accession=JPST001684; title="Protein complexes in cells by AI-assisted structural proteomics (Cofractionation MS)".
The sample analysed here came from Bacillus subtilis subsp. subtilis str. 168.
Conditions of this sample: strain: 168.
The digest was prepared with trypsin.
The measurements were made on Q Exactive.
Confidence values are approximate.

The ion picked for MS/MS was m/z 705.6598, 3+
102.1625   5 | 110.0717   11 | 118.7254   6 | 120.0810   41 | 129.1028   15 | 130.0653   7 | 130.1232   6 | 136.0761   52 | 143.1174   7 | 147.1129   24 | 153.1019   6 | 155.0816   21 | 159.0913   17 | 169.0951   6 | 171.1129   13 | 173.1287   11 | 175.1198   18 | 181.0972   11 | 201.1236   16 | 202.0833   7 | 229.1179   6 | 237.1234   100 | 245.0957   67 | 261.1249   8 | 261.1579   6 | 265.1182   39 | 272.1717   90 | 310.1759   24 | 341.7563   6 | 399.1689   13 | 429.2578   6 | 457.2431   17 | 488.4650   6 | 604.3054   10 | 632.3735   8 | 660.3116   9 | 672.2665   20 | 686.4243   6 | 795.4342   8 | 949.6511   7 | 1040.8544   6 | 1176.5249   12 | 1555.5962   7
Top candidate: TYYPM[Oxidation]PGLASNNWFFYK
Probability: 90%
Mods: oxidation on M5
Chemical formula: C103H135N21O26S
Bonds covered: 7 of 16
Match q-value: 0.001
Protein's organism: Bacillus subtilis
Measured neutral mass: 2113.958 Da
Order not fixed by the main ion series: T1-Y2, Y3-M5, P6-L8, A9-W13
Fragment assignments:
147.1129	y1
310.1759	y2
457.2431	y3
604.3054	y4
1176.5249	y9
265.1182	b2
672.2665	b5
129.1028	y1-H2O
237.1234	a2
143.1174	int. GL-CO
155.0816	int. PG
171.1129	int. GL
202.0833	int. SN
245.0957	int. PM[Oxidation]
261.1249	int. YP
399.1689	int. PM[Oxidation]PG
120.0810	F immonium
136.0761	Y immonium
159.0913	W immonium